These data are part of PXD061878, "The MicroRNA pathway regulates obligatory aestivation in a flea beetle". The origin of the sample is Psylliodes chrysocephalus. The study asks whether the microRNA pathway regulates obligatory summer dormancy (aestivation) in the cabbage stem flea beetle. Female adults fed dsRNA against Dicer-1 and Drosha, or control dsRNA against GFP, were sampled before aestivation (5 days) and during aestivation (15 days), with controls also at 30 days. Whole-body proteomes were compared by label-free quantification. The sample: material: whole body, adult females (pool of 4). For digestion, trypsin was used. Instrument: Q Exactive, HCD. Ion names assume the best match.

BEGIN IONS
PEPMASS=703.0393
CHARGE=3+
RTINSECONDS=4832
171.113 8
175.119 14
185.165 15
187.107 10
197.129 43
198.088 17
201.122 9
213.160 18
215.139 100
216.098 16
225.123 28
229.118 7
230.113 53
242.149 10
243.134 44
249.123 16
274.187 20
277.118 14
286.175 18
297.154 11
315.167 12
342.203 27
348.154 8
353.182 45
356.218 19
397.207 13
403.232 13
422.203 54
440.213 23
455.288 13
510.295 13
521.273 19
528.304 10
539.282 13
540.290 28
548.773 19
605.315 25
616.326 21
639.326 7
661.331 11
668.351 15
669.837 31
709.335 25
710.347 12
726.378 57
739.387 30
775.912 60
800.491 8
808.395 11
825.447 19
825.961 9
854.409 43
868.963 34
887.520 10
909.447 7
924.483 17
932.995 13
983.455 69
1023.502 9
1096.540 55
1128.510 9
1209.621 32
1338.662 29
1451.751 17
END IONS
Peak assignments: [(175.12, "y1"), (185.17, "internal VL-CO"), (187.11, "internal SV"), (198.09, "internal QS-H2O"), (201.12, "internal EV-CO"), (213.16, "internal VL"), (215.14, "a2"), (216.10, "internal QS"), (225.12, "b2-H2O"), (229.12, "internal EV"), (242.15, "internal IQ"), (243.13, "b2"), (274.19, "y2"), (286.18, "internal SVV"), (297.15, "internal QSV-H2O"), (315.17, "internal QSV"), (342.20, "internal VLE"), (353.18, "b3-H2O"), (356.22, "internal LEL"), (403.23, "y3"), (440.21, "b4-H2O"), (455.29, "internal VLEL"), (539.28, "b5-H2O"), (540.29, "y4"), (548.77, "y9++"), (605.32, "y10++"), (668.35, "y5"), (669.84, "y11++"), (726.38, "y12++"), (739.39, "y6"), (775.91, "y13++"), (825.45, "y14++"), (854.41, "y7"), (868.96, "y15++"), (924.48, "y16-NH3++"), (933.00, "y16++"), (983.46, "y8"), (1096.54, "y9"), (1209.62, "y10"), (1338.66, "y11"), (1451.75, "y12")]
Proposed sequence: EIQSVVLELLEDAQHEVR (99%)
Matched intensity: 74%
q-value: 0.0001
Stretches of unproven order: E1-I2